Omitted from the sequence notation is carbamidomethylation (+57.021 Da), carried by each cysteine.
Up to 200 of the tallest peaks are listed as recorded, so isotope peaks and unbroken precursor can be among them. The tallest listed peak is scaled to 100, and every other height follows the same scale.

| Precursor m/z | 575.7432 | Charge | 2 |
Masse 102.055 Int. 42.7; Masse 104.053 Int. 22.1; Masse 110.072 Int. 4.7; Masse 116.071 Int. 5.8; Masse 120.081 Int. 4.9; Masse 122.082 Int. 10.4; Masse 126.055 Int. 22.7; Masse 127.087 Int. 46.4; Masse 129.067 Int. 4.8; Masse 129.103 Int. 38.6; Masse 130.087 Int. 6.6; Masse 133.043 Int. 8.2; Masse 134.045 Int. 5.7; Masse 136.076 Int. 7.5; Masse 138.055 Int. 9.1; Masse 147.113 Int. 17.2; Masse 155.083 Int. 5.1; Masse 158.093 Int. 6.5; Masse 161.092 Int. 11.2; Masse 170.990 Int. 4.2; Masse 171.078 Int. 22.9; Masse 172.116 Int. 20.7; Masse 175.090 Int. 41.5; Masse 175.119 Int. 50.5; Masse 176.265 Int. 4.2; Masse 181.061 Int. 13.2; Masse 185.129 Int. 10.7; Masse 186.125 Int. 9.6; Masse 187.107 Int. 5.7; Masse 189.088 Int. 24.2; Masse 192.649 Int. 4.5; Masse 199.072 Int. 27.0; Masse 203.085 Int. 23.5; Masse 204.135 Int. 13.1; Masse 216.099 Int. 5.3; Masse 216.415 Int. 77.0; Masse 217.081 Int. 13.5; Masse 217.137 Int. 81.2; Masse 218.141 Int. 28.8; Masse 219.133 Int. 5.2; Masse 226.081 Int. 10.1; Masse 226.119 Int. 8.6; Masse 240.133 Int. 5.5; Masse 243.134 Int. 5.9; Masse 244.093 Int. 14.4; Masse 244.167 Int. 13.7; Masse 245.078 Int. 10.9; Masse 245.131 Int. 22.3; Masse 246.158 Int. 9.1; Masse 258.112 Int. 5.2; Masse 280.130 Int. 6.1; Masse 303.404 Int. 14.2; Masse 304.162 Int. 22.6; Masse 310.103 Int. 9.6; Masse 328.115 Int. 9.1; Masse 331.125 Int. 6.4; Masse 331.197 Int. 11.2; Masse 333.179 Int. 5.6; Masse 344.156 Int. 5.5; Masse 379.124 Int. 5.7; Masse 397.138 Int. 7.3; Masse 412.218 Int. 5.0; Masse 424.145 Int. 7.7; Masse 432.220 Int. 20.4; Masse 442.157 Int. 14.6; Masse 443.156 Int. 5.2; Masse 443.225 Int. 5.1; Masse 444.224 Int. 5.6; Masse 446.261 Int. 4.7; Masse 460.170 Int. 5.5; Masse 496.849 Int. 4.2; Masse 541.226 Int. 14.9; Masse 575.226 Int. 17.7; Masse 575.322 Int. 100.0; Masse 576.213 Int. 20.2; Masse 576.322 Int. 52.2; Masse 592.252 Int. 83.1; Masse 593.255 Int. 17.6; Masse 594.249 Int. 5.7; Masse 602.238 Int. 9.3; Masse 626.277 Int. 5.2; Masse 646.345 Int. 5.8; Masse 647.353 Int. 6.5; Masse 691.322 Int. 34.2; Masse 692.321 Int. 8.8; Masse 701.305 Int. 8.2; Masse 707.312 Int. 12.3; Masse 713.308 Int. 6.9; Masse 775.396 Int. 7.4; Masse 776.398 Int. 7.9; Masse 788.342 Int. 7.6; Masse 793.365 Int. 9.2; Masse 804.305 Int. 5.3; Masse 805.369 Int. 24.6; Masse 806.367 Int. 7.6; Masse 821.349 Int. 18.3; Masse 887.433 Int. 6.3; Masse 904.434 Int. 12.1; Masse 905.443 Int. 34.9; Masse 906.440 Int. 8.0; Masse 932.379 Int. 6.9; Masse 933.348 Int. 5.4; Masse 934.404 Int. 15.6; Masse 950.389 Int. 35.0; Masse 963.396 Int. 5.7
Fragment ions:
- 102.055: a1
- 133.043: immonium C(cam)
- 158.093: y1-17
- 175.119: y1
- 189.088: a2
- 199.072: b2-18
- 217.081: b2
- 304.162: y2
- 328.115: b3-18
- 331.125: internal-SEN
- 432.220: y3
- 442.157: b4-18
- 443.156: b4-18+i
- 460.170: b4
- 541.226: b5-18
- 592.252: y4
- 593.255: y4+i
- 691.322: y5
- 692.321: y5+i
- 788.342: y6-17
- 805.369: y6
- 806.367: y6+i
- 934.404: y7
Match: ESENVCQER
Estimated probability: 99%
PTMs: only the fixed ones
Elemental formula: C43H71N15O20S
Mass error: -0.2 ppm
Matched intensity: 28%
Bond coverage: 7 of 8
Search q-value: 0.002
Organism: Mus musculus
Neutral mass: 1149.472 Da

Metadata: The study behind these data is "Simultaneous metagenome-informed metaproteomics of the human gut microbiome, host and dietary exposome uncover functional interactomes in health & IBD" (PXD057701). The study's record names Homo sapiens and Mus musculus. Proteins were proteolysed with trypsin. Ion dissociation was performed by HCD.